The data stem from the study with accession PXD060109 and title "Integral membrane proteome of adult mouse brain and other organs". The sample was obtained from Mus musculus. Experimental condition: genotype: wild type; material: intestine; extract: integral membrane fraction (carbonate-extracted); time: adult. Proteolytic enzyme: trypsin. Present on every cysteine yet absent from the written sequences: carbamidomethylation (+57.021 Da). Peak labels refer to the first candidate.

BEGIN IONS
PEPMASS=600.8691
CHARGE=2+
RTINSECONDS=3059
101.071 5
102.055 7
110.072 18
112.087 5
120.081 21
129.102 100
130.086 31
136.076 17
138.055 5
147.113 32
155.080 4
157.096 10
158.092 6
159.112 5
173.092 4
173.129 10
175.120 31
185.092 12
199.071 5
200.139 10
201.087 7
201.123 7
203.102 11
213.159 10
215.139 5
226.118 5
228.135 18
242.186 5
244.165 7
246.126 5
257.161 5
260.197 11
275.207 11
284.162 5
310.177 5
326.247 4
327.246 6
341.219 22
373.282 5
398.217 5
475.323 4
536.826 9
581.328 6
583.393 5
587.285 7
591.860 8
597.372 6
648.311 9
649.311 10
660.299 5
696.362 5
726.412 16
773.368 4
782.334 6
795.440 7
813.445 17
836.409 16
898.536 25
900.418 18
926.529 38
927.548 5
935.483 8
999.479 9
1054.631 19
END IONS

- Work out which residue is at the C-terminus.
  Residue: lysine (K).

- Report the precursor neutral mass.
  Using (m/z − 1.00728) × 2, the mass is 1199.724 Da.

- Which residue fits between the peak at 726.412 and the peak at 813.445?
  Observed 87.033, residue mass 87.032, matched to serine (S).

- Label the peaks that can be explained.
  y1 at 147.113, y2 at 275.207, y4 at 475.323, b5 at 597.372, b6 at 726.412, b7 at 813.445, b8 at 926.529, b9 at 1054.631, y1-H2O at 129.102, y1-NH3 at 130.086, y8-H2O at 927.548, b7-H2O at 795.440, b7-H2O++ at 398.217, a8 at 898.536, precursor-H2O++ at 591.860, imm. E at 102.055, imm. R-NH3 at 112.087

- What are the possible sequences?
  RVELVESLKK [99%]

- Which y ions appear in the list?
  y1, y2 and y4.

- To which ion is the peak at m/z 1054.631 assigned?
  Identity of m/z 1054.631: b9 - the first 9 residues (RVELVESLK), charge 1+.